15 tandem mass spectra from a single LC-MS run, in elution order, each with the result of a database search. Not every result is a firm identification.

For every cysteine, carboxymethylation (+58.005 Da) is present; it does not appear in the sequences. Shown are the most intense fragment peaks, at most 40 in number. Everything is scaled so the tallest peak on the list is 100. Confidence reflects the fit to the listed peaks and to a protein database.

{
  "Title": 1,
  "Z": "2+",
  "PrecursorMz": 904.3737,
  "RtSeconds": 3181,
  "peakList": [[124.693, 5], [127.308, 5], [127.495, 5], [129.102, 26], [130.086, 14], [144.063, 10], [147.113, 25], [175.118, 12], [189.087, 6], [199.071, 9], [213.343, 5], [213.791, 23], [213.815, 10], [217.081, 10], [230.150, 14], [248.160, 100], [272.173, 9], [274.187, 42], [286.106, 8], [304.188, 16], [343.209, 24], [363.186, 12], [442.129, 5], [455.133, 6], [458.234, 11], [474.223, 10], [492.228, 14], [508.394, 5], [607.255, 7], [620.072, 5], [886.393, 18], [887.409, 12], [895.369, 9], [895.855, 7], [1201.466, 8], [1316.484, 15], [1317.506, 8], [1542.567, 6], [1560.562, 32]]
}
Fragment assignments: {"y2": 248.160, "b14": 1560.562, "y1-H2O": 129.102, "y1": 147.113, "b12": 1316.484, "y4": 492.228, "y2-H2O": 230.150, "y1-NH3": 130.086, "y3": 363.186, "b2": 217.081, "y4-H2O": 474.223, "b2-H2O": 199.071, "precursor-H2O²⁺": 895.369, "b11": 1201.466, "b3-H2O": 286.106, "precursor-NH3²⁺": 895.855, "y5": 607.255, "a2": 189.087, "b14-H2O": 1542.567, "b4": 455.133}
Ranked matches: {"ESSESTNTTIEDEDTK with a sodium ion in place of a proton (+21.982 Da); the site is not settled": "40%", "none of these": "60%"}

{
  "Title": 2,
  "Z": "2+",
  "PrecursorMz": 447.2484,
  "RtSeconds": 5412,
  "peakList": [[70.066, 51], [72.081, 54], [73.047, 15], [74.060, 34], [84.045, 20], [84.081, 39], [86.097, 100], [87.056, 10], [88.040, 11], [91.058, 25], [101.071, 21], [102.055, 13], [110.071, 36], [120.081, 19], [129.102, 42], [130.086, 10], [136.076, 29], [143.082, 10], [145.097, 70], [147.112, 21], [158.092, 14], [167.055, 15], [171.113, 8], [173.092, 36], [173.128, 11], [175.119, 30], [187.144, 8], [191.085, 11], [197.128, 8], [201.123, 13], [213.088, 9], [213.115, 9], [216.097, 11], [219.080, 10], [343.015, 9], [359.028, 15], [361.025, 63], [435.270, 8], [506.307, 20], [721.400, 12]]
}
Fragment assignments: {"immonium L/I": 86.097, "a2": 145.097, "b2": 173.092, "a1": 74.060, "y1": 175.119, "immonium Q": 101.071, "y4": 506.307, "immonium Q-NH3": 84.045, "immonium F": 120.081, "y1-NH3": 158.092, "y6": 721.400, "y3": 435.270}
Ranked matches: {"TASQAFLR": "95%"}
Elemental formula: C39H64N12O12
Precursor mass error: +6.2 ppm
Cleavage: one end was not made by the enzyme

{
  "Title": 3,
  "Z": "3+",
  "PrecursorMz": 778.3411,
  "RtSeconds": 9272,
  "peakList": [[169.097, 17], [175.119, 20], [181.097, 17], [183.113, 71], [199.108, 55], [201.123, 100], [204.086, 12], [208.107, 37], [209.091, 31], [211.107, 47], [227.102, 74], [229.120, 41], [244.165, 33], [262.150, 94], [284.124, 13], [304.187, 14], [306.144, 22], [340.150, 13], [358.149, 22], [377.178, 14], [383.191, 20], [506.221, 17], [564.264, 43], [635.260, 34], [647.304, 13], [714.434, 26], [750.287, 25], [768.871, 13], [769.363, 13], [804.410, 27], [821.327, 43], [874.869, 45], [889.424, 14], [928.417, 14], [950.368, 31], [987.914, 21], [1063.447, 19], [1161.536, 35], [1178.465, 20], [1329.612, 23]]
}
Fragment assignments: {"a2": 201.123, "y2": 262.150, "internal EP": 227.102, "internal PT": 199.108, "b2-H2O": 211.107, "y15²⁺": 874.869, "y7": 821.327, "b2": 229.120, "y5": 635.260, "internal EP-H2O": 209.091, "y8": 950.368, "y6": 750.287, "y17²⁺": 987.914, "y10": 1178.465, "y1": 175.119, "y9": 1063.447, "y4": 506.221, "internal PT-H2O": 181.097, "y3": 377.178, "b3-H2O": 340.150}
Ranked matches: {"EVEPEPTEDKDLEADEEDSR with an M+1 precursor": "99%"}
Elemental formula: C94H146N24O45

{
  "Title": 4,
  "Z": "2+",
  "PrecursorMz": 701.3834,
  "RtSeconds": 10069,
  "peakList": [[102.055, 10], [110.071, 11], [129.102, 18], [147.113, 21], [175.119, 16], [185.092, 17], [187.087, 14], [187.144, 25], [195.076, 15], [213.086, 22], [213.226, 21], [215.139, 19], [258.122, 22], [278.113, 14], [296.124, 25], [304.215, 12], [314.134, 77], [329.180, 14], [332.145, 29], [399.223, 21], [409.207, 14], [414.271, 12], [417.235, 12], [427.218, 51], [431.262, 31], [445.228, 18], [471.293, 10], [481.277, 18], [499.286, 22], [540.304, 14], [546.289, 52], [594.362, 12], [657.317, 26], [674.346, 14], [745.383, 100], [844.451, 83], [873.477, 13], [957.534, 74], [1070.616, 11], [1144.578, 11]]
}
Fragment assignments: {"y7": 745.383, "y8": 844.451, "b3-H2O": 314.134, "y9": 957.534, "y5": 546.289, "b4-H2O": 427.218, "y4": 431.262, "b3": 332.145, "y6-NH3": 657.317, "internal TI-CO": 187.144, "b2-H2O": 213.086, "y1": 147.113, "internal TI": 215.139, "y1-H2O": 129.102, "b4": 445.228, "b5-H2O": 540.304, "y6": 674.346, "a4": 417.235, "y10": 1070.616, "a1": 102.055}
Ranked matches: {"ETTILVAQN(+0.98)GNIK": "98%"}
Elemental formula: C60H104N16O22
Precursor mass error: +0.8 ppm

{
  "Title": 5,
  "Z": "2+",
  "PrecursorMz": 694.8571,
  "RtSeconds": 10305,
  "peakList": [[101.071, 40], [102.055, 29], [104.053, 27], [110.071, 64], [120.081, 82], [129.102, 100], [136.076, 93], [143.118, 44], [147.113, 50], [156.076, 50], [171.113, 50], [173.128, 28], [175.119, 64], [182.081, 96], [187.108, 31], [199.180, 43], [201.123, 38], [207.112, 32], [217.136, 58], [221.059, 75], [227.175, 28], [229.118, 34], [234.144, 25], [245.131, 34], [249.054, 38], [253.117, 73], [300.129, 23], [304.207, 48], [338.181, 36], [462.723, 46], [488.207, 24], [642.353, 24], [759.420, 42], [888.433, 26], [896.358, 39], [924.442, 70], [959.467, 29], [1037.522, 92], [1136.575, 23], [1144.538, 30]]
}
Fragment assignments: {"y1": 182.081, "immonium Y": 136.076, "b9": 1037.522, "y2": 253.117, "b8": 924.442, "immonium H": 110.071, "b8²⁺": 462.723, "immonium E": 102.055, "b10": 1136.575}
Ranked matches: {"KHEAIETDIVAY": "80%", "none of these": "20%"}

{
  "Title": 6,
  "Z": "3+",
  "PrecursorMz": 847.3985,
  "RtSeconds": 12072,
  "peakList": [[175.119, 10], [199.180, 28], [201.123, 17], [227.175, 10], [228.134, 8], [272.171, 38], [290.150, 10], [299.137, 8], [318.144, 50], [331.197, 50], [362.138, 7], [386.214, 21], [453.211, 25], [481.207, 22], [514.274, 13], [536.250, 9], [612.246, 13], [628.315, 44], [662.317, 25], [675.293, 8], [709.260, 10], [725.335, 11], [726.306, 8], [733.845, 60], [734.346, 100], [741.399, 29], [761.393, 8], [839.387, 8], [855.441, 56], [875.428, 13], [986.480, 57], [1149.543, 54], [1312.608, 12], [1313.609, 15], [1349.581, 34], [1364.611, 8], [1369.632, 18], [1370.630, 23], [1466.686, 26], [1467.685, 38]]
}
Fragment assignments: {"y3": 331.197, "y6": 662.317, "b2": 201.123, "y8": 875.428, "y13": 1364.611, "y7": 761.393, "b3": 362.138}
Ranked matches: {"TVCVEKNETLGGTCLNVGCIPSK with an M+1 precursor": "90%"}
Elemental formula: C104H175N27O40S3

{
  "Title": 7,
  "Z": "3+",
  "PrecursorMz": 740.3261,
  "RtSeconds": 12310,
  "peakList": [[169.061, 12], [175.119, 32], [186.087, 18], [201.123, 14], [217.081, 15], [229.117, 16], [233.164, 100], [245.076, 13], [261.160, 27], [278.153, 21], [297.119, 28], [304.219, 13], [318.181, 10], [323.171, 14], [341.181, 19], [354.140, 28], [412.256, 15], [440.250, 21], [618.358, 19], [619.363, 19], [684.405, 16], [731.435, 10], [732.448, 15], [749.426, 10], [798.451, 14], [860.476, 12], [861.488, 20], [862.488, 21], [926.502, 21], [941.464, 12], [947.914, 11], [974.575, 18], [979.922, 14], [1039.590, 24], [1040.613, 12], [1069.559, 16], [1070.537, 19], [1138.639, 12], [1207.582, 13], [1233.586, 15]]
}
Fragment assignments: {"a2": 233.164, "b2": 261.160, "y2": 278.153, "y9": 1070.537, "y17²⁺": 979.922, "y10": 1207.582, "y8": 941.464, "y17-CH4SO²⁺": 947.914, "b3": 318.181}
Ranked matches: {"FLGM(+15.99)ESCGIHETTFNSIMK": "75%", "none of these": "25%"}

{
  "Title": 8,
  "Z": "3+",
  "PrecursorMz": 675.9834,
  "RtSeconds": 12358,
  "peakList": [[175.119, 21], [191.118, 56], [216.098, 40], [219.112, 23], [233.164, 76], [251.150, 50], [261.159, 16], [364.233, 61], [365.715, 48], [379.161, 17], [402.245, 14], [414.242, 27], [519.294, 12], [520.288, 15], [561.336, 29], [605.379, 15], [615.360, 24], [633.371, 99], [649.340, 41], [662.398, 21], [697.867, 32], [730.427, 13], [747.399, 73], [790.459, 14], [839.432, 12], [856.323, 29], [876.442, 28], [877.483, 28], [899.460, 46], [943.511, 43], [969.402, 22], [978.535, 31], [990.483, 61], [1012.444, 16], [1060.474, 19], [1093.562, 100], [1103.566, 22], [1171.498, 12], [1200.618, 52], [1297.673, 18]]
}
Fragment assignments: {"a2": 191.118, "y7": 899.460, "b2": 219.112, "y8": 1060.474, "y9-NH3": 1171.498}
Ranked matches: {"AFSQYLQQCPFEEHLK": "60%", "none of these": "40%"}

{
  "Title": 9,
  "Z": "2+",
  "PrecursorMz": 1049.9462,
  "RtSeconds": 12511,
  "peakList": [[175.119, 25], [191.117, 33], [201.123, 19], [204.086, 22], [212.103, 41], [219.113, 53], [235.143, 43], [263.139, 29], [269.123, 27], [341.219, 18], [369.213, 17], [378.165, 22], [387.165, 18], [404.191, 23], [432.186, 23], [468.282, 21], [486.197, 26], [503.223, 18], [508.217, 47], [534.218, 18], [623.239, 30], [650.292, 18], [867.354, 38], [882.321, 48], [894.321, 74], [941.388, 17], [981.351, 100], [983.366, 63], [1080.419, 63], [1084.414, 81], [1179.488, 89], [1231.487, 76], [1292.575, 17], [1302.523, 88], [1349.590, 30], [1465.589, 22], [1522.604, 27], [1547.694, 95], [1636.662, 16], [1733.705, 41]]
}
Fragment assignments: {"y12": 1302.523, "y10": 1084.414, "y11": 1231.487, "y9": 983.366, "b2": 219.113, "y8": 882.321, "y4": 508.217, "internal PN": 212.103, "y16": 1733.705, "y16²⁺": 867.354, "a2": 191.117, "y5": 623.239, "y14": 1522.604, "internal PNG": 269.123, "y1": 175.119, "internal PNGY": 432.186, "y13": 1465.589, "internal PNGYAF": 650.292, "internal PNGYA": 503.223, "y15": 1636.662}
Ranked matches: {"AFFPNGYAFTTGSDDATCR": "99%"}
Elemental formula: C92H127N23O32S
Precursor mass error: +1.9 ppm
Cleavage: one end was not made by the enzyme

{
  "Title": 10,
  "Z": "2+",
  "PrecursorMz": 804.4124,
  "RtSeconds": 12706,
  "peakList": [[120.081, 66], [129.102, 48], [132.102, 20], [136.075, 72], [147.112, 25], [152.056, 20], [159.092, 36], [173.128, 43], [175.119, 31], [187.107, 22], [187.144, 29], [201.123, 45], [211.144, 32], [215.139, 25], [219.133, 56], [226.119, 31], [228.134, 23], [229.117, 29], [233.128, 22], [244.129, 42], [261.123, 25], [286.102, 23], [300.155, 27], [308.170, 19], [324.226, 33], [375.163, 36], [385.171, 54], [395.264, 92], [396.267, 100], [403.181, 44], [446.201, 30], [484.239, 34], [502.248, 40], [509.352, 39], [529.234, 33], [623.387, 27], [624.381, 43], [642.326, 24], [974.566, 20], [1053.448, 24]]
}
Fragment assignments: {"immonium Y": 136.075, "y2": 219.133, "b4-H2O": 385.171, "y2-H2O": 201.123, "b4": 403.181, "b5": 502.248, "internal PYN": 375.163, "b5-H2O": 484.239, "internal PYNA": 446.201, "b2": 187.107, "y1": 132.102}
Ranked matches: {"VSDTVVEPYNATLSI": "90%"}
Elemental formula: C71H114N16O26
Precursor mass error: +0.8 ppm
Cleavage: one end was not made by the enzyme

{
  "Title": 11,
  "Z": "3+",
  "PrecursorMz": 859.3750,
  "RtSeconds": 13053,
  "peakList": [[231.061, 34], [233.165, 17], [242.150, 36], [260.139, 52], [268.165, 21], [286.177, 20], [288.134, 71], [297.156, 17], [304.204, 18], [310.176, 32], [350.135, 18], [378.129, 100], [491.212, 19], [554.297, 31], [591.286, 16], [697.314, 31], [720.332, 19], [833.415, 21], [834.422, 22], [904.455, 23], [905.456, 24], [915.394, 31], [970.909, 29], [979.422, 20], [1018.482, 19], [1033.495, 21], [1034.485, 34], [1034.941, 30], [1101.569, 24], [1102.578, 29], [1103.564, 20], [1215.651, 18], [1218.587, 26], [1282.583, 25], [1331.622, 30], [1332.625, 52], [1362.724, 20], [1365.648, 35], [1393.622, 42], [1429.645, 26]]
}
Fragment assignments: {"b3": 378.129, "y10": 1393.622, "b2": 231.061, "y2": 310.176, "y10²⁺": 697.314, "y14²⁺": 915.394, "y4": 554.297, "y16-NH3²⁺": 1034.941, "y15-NH3²⁺": 970.909, "y15²⁺": 979.422, "b4": 491.212, "y7": 1018.482, "a3": 350.135}
Ranked matches: {"DDFLQQN(+0.98)GYTPYDRFCPFYK": "85%", "none of these": "15%"}
Elemental formula: C119H158N26O37S
Precursor mass error: +1.2 ppm

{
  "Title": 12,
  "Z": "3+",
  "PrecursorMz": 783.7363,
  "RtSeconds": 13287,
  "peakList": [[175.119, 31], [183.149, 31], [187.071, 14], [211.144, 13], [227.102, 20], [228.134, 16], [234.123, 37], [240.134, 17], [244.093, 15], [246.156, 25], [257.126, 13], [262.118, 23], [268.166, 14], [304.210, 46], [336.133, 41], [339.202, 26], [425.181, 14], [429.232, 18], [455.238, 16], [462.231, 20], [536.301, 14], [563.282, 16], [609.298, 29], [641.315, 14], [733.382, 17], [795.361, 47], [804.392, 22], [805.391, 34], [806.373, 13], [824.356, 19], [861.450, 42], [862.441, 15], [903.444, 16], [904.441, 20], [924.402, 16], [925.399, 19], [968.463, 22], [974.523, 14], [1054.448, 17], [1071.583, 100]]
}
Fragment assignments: {"y11": 1071.583, "y9": 861.450, "a2": 234.123, "internal PLGA": 339.202, "b2": 262.118, "b8": 824.356, "y7": 733.382, "y5": 563.282, "internal VGA": 228.134, "internal PLG": 268.166, "b3": 425.181, "y10": 974.523, "y11²⁺": 536.301, "internal GAQ": 257.126}
Ranked matches: {"NFYGGN(+0.98)GIVGAQVPLGAGIALACK": "85%", "none of these": "15%"}
Elemental formula: C105H165N27O32S
Precursor mass error: +1.5 ppm

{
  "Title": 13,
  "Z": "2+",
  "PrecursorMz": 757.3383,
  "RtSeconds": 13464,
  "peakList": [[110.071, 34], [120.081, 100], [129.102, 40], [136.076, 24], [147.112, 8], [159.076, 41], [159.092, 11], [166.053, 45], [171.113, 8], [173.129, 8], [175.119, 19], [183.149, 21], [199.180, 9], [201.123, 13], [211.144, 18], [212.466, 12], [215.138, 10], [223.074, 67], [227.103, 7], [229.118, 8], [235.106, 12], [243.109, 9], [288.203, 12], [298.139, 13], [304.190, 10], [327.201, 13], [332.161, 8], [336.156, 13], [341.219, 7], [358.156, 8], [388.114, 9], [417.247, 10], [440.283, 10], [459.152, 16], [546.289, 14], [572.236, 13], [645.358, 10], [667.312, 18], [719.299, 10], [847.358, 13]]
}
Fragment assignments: {"immonium F": 120.081, "y2": 223.074, "y1": 166.053, "y2-CH4SO": 159.076, "y6": 667.312, "b4": 459.152, "b5": 572.236, "internal PEA": 298.139, "y3": 336.156, "b7": 847.358, "internal SF": 235.106, "b6": 719.299, "b3": 388.114, "internal LG": 171.113, "internal PSF": 332.161, "internal PE": 227.103}
Ranked matches: {"CPEALFQPSFLGM(+15.99)": "99%"}
Elemental formula: C68H100N14O21S2
Precursor mass error: -0.6 ppm
Cleavage: one end was not made by the enzyme

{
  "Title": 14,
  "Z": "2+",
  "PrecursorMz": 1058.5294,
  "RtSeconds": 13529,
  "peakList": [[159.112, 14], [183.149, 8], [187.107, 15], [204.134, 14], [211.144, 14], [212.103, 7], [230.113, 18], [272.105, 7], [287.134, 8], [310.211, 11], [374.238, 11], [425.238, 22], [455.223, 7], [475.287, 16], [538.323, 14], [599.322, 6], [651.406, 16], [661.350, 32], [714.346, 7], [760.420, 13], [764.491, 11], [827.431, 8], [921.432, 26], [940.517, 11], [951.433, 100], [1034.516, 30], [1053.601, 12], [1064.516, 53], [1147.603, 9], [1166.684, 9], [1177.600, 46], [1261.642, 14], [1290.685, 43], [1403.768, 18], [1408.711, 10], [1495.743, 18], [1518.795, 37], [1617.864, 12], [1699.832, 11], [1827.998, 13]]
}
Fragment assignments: {"y7": 661.350, "y10": 1034.516, "y9": 921.432, "y14": 1495.743, "internal TQ": 230.113, "y5": 475.287, "b2": 187.107, "y12": 1261.642, "a2": 159.112, "y2": 204.134, "y8": 760.420, "y16": 1699.832, "y4": 374.238, "y13": 1408.711, "y11": 1147.603, "internal TQG": 287.134, "b5-H2O": 455.223, "internal TQ-H2O": 212.103}
Ranked matches: {"SVTQGFSFNILCVGETGIGK with an M+1 precursor": "99%"}
Elemental formula: C93H147N23O31S

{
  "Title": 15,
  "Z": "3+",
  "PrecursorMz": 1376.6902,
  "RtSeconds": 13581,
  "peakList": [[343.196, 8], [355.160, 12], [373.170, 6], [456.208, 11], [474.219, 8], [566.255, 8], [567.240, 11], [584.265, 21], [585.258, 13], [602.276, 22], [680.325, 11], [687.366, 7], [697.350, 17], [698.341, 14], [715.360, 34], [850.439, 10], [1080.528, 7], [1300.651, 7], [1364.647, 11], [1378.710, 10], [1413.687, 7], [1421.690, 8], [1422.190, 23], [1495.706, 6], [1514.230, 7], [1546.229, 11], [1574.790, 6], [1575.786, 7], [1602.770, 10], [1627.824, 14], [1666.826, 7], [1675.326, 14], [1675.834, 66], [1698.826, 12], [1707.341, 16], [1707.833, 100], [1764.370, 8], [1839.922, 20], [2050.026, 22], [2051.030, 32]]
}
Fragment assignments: {"b7": 715.360, "y18 iso1": 2051.030, "y25²⁺ iso1": 1422.190, "b6": 602.276, "y18": 2050.026, "b6-H2O": 584.265, "b7-H2O": 697.350, "y30²⁺": 1707.341, "y14": 1627.824, "y30-NH3²⁺": 1698.826, "b4-H2O": 355.160, "b5-H2O": 456.208, "y24-NH3²⁺": 1364.647, "y7": 850.439, "y25²⁺": 1421.690, "b5": 474.219, "internal ITQ": 343.196, "y9": 1080.528, "a7": 687.366, "y12": 1413.687, "b4": 373.170}
Ranked matches: {"N(+0.98)GSITQIPILTM(+15.99)PNDDITHPIPDLTGYITEGQIYVDR": "90%"}
Elemental formula: C182H287N45O62S
Precursor mass error: +1.9 ppm

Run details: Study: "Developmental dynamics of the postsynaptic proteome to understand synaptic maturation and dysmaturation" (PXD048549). The study covers Callithrix jacchus and Mus musculus. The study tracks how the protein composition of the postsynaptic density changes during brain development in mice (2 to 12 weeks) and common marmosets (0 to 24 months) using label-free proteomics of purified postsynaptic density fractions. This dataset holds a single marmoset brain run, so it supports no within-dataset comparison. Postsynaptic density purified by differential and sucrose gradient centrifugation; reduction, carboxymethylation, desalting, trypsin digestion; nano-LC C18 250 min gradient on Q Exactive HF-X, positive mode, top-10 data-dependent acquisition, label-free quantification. Sample details: health: normal; time: adult; extract: postsynaptic density fraction. Proteins were digested with trypsin. Mass spectrometer Q Exactive HF-X, fragmentation HCD.